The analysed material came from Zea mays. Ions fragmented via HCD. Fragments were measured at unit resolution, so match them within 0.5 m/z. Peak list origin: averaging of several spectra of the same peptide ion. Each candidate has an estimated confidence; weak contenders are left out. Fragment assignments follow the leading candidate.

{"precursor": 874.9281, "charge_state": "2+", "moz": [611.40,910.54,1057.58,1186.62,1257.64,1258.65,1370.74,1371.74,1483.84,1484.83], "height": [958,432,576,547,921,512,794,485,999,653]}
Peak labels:
611.40  y5
910.54  y8
1057.58  y9
1186.62  y10
1257.64  y11
1370.74  y12
1483.84  y13
1258.65  y11 iso1
1371.74  y12 iso1
1484.83  y13 iso1
Rank 1: HQLLAEFDALFDSDK [99%]
Mods: none
Elemental formula: C79H117N19O26
Explained intensity: 100%
From protein: Sucrose synthase 1 (SH-1, P04712)
Order not fixed by the main ion series: H1-Q2, D8-L10, F11-K15